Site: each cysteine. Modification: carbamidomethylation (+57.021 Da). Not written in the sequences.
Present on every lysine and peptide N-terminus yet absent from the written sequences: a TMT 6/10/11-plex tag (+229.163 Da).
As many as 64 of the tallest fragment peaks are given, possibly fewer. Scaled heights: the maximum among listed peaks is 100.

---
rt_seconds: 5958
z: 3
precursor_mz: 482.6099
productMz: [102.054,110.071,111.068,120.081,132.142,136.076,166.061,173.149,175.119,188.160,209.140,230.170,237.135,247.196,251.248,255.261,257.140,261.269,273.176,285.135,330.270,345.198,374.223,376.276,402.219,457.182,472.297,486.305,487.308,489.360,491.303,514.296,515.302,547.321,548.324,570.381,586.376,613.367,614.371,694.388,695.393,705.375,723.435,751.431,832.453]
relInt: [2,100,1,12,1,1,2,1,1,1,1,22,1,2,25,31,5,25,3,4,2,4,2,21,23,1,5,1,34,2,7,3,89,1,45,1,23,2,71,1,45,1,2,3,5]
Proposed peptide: DGLVHFGDK [99%]
Modified residues: only the fixed ones
Explained intensity: 82%
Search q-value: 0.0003
Protein match: Cilia- and flagella-associated protein 161 (MGAL_10B009340, A0A8B6F3H7)
Position in protein: 61-69
Measured neutral mass: 1444.808 Da
Order not shown by the fragments: none
Ion assignments: 376.276 (y1), 491.303 (y2), 548.324 (y3), 695.393 (y4), 832.453 (y5), 345.198 (b1), 402.219 (b2), 515.302 (b3), 614.371 (b4), 751.431 (b5), 514.296 (y7-NH3²⁺), 374.223 (a2), 487.308 (a3), 586.376 (a4), 723.435 (a5), 209.140 (VH-CO internal), 237.135 (VH internal), 257.140 (HF-CO internal), 285.135 (HF internal), 457.182 (HFGD internal), 110.071 (imm(H)), 120.081 (imm(F)), 230.170 (cleaved tag)

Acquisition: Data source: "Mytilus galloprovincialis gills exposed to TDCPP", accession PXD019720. Taxonomy: Mytilus galloprovincialis. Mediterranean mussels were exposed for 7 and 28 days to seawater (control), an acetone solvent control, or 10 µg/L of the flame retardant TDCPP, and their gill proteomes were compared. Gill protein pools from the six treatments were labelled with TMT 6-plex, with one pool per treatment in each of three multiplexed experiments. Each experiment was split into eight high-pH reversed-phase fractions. Experimental condition: run type: fraction series; material: gills; mixed conditions: control, solvent control (acetone) and TDCPP 10 µg/L at 7 and 28 days; extract: high pH reversed-phase peptide fraction; fraction: fraction 4. The proteins had been digested by trypsin. Mass spectrometer used: LTQ Orbitrap Elite.